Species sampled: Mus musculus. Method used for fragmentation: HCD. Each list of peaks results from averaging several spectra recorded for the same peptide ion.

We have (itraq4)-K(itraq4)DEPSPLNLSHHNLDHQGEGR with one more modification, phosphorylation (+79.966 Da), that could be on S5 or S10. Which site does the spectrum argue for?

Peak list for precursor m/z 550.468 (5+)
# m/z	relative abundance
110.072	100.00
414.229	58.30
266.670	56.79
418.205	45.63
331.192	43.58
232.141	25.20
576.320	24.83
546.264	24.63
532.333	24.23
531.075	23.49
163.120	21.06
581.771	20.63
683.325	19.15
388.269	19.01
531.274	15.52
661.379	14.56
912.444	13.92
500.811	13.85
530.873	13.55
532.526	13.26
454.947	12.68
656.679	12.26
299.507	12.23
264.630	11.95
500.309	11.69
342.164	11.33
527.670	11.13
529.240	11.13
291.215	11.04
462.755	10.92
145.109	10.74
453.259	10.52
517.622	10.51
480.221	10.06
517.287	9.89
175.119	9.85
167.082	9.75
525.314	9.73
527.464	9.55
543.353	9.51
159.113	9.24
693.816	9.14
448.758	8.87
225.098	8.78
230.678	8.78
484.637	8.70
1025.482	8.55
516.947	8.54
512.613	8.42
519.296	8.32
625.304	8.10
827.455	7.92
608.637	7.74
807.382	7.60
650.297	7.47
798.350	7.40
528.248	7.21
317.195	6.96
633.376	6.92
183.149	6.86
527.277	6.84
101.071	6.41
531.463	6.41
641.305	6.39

Checked against b8(2+) at 625.304, y12(2+) at 693.816 and y16(2+) at 912.444: S5 fits, no fit for S10. site: S5 | peptide: (itraq4)-K(itraq4)DEPS(ph)PLNLSHHNLDHQGEGR.

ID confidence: 0.99
Fragment annotation:
110.07: H immonium
414.23: b5-98(2+)
266.67: b2(2+)
418.21: y4
331.19: b3(2+)
232.14: y2
576.32: b8-98(2+)
546.26: y5
532.33: b2
531.08: precursor-98(5+) isotope
581.77: y10(2+)
683.33: y6
531.27: precursor-98(5+) 2nd isotope
661.38: b3
912.44: y16(2+)
530.87: precursor-98(5+)
264.63: y5-18(2+)
342.16: y6(2+)
529.24: y5-17
462.76: b6-98(2+)
145.11: intact tag
480.22: internal HNLD
175.12: y1
693.82: y12(2+)
225.10: internal SH
1025.48: y9
519.30: b7-98(2+)
625.30: b8(2+)
827.46: b5-98
608.64: y16(3+)
807.38: y14(2+)
650.30: y11(2+)
798.35: y7
528.25: y5-18
633.38: a3
101.07: Q immonium